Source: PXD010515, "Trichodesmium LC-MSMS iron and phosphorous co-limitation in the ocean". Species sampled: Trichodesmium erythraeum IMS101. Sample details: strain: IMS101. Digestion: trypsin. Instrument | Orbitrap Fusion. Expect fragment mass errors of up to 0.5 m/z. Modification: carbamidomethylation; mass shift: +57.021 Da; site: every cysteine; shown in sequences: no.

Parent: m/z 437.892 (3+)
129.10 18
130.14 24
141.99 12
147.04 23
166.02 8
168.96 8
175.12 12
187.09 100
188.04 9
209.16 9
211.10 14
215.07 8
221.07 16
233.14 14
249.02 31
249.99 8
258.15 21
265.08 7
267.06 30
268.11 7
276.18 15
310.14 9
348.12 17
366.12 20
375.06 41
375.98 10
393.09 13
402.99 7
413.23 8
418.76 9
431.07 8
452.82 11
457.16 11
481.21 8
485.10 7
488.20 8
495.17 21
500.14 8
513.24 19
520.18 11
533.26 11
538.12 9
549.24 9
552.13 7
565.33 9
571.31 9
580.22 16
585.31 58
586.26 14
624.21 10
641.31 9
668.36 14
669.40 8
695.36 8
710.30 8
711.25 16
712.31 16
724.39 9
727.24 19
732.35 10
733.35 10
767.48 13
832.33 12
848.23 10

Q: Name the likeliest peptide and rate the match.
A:
* DVEHVM[+15.9949]PLVEK (99%)

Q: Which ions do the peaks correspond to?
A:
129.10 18 none
130.14 24 none
141.99 12 none
147.04 23 y1
166.02 8 none
168.96 8 none
175.12 12 none
187.09 100 a2
188.04 9 none
209.16 9 none
211.10 14 none
215.07 8 b2
221.07 16 none
233.14 14 none
249.02 31 none
249.99 8 none
258.15 21 none
265.08 7 none
267.06 30 none
268.11 7 none
276.18 15 y2
310.14 9 none
348.12 17 none
366.12 20 none
375.06 41 y3
375.98 10 y3 13C
393.09 13 none
402.99 7 none
413.23 8 none
418.76 9 none
431.07 8 none
452.82 11 none
457.16 11 none
481.21 8 b4
485.10 7 y8²⁺
488.20 8 y4
495.17 21 none
500.14 8 none
513.24 19 none
520.18 11 none
533.26 11 none
538.12 9 none
549.24 9 y9²⁺
552.13 7 none
565.33 9 none
571.31 9 none
580.22 16 b5
585.31 58 y5
586.26 14 y5 13C
624.21 10 none
641.31 9 none
668.36 14 none
669.40 8 none
695.36 8 none
710.30 8 none
711.25 16 none
712.31 16 none
724.39 9 none
727.24 19 b6
732.35 10 y6
733.35 10 none
767.48 13 none
832.33 12 none
848.23 10 none

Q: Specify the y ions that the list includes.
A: y1, y2, y3, y4, y5, y6, y8 and y9.